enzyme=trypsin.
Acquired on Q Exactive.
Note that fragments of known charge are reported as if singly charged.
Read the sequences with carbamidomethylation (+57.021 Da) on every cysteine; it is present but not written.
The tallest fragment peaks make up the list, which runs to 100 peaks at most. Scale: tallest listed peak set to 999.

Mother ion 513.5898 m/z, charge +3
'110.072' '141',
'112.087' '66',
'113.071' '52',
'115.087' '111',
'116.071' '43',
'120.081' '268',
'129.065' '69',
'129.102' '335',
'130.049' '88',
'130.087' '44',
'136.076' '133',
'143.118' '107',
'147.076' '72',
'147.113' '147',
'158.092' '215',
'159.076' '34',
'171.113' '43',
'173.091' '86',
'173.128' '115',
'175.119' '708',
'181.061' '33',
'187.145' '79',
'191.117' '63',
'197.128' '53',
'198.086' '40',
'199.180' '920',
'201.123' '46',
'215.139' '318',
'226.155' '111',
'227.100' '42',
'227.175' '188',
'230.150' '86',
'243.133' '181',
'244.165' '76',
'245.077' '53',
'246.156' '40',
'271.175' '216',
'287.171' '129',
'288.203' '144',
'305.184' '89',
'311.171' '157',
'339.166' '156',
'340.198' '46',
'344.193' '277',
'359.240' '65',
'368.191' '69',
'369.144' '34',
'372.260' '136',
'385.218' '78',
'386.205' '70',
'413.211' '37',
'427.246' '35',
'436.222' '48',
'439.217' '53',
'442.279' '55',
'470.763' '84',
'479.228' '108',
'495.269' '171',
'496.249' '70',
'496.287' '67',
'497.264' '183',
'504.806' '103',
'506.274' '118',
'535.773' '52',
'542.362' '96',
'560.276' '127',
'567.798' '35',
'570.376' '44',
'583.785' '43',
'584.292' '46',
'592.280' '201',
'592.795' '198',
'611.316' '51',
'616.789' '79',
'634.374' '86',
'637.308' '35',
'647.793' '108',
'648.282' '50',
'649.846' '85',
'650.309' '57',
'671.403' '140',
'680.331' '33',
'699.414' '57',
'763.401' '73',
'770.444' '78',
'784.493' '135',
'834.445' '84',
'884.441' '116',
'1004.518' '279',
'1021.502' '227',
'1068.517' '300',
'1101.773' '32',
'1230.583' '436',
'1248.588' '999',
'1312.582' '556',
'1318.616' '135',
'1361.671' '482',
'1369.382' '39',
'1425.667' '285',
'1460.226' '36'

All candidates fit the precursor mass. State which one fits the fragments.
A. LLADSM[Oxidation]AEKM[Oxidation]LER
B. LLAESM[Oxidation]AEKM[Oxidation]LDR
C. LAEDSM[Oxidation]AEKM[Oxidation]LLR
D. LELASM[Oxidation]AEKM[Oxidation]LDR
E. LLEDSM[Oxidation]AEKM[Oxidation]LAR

LLEDSM[Oxidation]AEKM[Oxidation]LAR, listed as E. b and y ions matched: 4 for A, 4 for B, 3 for C, 4 for D and 12 for E.

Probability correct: 0.99
Matched peaks:
| m/z | ion |
|---|---|
| 1248.588 | y_11-CH4SO |
| 199.180 | a_2 |
| 175.119 | y_1 |
| 1312.582 | y_11 |
| 1361.671 | y_12-CH4SO |
| 1068.517 | y_9 |
| 1425.667 | y_12 |
| 1004.518 | y_9-CH4SO |
| 158.092 | y_1-NH3 |
| 592.280 | y_10(2+) |
| 227.175 | b_2 |
| 560.276 | y_10-CH4SO(2+) |
| 506.274 | y_4 |
| 647.793 | y_11-H2O(2+) |
| 634.374 | y_5 |
| 834.445 | y_7 |
| 763.401 | y_6 |
| 112.087 | R-NH3 immonium |
| 359.240 | y_3 |
| 699.414 | y_6-CH4SO |
| 442.279 | y_4-CH4SO |
| 648.282 | y_11-NH3(2+) |
| 246.156 | y_2 |